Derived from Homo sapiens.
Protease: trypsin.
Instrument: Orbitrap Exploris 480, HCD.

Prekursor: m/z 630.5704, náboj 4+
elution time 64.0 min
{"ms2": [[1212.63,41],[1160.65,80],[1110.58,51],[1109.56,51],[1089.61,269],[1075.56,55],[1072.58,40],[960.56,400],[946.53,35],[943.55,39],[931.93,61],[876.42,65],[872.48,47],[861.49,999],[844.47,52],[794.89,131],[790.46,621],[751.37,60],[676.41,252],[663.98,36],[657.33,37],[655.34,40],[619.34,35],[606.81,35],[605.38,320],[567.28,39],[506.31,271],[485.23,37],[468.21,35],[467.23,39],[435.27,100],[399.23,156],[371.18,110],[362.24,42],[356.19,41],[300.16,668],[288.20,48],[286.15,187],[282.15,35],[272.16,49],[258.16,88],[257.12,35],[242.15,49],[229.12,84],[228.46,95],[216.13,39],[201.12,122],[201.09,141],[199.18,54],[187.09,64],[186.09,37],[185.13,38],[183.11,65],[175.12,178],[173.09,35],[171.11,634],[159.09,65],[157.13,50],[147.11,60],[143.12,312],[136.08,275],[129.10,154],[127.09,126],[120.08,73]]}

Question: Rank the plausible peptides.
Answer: VWLLQQYSGMTHEDIVQESKK 99%

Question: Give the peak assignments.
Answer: 147.11 = y1, 362.24 = y3, 619.34 = y5, 946.53 = y8, 1212.63 = y10, 606.81 = y10²⁺, 657.33 = y11²⁺, 751.37 = y13²⁺, 794.89 = y14²⁺, 876.42 = y15²⁺, 286.15 = b2, 399.23 = b3, 1075.56 = b9, 129.10 = y1-H2O, 931.93 = y16-NH3²⁺, 258.16 = a2, 136.08 = imm. Y, 159.09 = imm. W
Likely co-fragmented peptide: VAEVANAVAFIR, 2+, precursor 630.36. Ions: 171.11 = b2, 175.12 = y1, 288.20 = y2, 300.16 = b3, 435.27 = y3, 506.31 = y4, 605.38 = y5, 655.34 = b7, 676.41 = y6, 790.46 = y7, 861.49 = y8, 960.56 = y9, 1089.61 = y10, 1160.65 = y11